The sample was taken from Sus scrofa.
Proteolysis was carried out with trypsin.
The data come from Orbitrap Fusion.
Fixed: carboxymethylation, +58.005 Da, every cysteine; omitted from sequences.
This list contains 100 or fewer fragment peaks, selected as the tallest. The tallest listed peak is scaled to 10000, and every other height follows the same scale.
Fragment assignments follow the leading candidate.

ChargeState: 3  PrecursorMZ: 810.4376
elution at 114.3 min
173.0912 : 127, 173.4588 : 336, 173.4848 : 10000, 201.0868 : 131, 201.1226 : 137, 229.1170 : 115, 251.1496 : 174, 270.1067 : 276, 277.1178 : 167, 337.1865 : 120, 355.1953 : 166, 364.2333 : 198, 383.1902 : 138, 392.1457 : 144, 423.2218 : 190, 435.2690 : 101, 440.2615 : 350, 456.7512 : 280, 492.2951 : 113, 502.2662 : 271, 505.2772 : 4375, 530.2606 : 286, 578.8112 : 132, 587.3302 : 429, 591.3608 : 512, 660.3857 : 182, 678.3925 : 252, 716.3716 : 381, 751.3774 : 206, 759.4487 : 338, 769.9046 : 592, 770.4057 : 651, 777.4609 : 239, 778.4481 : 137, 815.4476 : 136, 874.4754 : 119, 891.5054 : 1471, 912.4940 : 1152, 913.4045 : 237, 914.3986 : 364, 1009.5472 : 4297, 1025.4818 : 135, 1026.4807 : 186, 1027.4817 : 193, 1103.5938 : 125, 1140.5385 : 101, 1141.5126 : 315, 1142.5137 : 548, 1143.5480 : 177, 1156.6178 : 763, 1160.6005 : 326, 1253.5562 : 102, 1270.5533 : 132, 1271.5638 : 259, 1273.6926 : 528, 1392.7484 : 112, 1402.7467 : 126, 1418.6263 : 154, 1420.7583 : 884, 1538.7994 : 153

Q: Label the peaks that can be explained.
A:
* 201.1226 = internal VE-CO
* 229.1170 = internal VE
* 251.1496 = b2
* 270.1067 = internal PN(+0.98)G
* 277.1178 = internal EF
* 364.2333 = b3
* 383.1902 = internal PN(+0.98)GL
* 423.2218 = internal PPVE
* 435.2690 = b4
* 440.2615 = y4
* 456.7512 = y8²⁺
* 492.2951 = b5
* 505.2772 = y9²⁺
* 530.2606 = internal PN(+0.98)GLF
* 578.8112 = y10²⁺
* 587.3302 = y5
* 591.3608 = b6
* 660.3857 = b7-H2O
* 678.3925 = b7
* 716.3716 = y6
* 759.4487 = b8-H2O
* 769.9046 = y14²⁺
* 770.4057 = y14²⁺ isotope
* 777.4609 = b8
* 815.4476 = y7
* 874.4754 = b9-NH3
* 891.5054 = b9
* 912.4940 = y8
* 1009.5472 = y9
* 1103.5938 = b11
* 1156.6178 = y10
* 1160.6005 = b12
* 1273.6926 = b13
* 1402.7467 = b14-H2O
* 1420.7583 = b14
* 1538.7994 = y14

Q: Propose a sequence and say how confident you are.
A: LHLAGVSVNPN(+0.98)GLFPPVEFPAPR
Confidence in the match: 0.98
Alternative assignments: nothing close